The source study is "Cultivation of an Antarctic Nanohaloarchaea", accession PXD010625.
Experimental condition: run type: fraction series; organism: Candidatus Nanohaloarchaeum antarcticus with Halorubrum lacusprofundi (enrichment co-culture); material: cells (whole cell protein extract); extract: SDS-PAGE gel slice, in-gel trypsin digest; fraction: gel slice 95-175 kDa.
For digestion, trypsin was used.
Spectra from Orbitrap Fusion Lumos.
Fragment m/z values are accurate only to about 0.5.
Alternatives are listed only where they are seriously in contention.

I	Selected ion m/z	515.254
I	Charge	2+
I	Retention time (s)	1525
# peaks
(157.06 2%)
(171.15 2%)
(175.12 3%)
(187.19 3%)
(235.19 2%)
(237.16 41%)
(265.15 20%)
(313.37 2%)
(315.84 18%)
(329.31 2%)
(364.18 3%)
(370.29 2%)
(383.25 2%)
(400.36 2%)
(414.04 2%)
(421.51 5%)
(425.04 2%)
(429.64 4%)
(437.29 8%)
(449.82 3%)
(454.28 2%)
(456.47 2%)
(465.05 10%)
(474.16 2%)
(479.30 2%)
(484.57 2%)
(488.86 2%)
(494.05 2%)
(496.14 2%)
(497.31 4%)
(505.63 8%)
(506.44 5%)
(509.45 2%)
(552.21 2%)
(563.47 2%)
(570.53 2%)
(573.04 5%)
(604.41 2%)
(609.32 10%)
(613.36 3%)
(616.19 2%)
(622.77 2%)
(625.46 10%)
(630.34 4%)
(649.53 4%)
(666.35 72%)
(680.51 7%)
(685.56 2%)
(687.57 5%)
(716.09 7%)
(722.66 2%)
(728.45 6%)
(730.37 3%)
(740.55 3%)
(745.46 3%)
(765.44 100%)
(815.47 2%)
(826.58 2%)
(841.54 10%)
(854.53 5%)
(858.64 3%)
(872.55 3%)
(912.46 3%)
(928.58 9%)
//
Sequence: TYVGGDVYR, 99%
Formula: C46H68N12O15; Monoisotopic mass: 1028.4927 Da; Share of listed intensity explained: 60%; Backbone bonds with an ion: 7 of 8; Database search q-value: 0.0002; Precursor neutral mass: 1028.493 Da; Order taken from the database: V7-Y8
Marked peaks: 765.44 [y7+] | 666.35 [y6+] | 237.16 [a2+] | 265.15 [b2+] | 609.32 [y5+] | 465.05 [y8++] | 928.58 [y8+] | 437.29 [y3+] | 175.12 [y1+] | 364.18 [b3+] | 552.21 [y4+]